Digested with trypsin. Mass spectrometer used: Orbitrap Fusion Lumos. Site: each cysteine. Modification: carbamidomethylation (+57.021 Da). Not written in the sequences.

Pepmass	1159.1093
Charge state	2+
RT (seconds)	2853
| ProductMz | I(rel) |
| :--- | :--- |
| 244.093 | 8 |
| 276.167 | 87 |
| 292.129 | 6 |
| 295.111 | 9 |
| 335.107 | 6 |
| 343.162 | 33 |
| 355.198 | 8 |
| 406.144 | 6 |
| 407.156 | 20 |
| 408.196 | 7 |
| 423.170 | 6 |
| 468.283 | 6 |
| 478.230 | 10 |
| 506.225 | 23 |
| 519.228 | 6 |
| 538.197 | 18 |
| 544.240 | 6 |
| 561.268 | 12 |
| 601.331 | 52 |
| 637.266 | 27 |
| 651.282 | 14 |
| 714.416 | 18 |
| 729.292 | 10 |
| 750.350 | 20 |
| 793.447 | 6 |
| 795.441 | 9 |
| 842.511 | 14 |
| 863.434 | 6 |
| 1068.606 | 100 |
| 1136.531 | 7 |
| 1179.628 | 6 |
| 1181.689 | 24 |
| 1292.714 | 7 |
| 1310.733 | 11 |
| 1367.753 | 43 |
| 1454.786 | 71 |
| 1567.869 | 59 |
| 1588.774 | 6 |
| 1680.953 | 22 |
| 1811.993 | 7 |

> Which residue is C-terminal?
Arginine (R).

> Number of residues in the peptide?
Number of residues: 20.

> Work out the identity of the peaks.
244.093,internal DQ
276.167,y2
292.129,internal QY
295.111,internal YM
343.162,b3
355.198,internal PEK
407.156,internal DQY
408.196,internal YMI
423.170,internal QYM
468.283,internal IPEK
478.230,a4
506.225,b4
538.197,internal DQYM
601.331,y5
637.266,b5
714.416,y6
750.350,b6
842.511,y7
863.434,b7
1068.606,y9
1136.531,b10
1181.689,y10
1292.714,y11-H2O
1310.733,y11
1367.753,y12
1454.786,y13
1567.869,y14
1680.953,y15
1811.993,y16

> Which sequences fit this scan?
* VDQYMILSGEIPEKLPLDTR 99%

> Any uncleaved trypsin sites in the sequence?
Yes, 1: after K14.

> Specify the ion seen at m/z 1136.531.
m/z 1136.531 represents b10, namely the first 10 residues (VDQYMILSGE), charge 1+.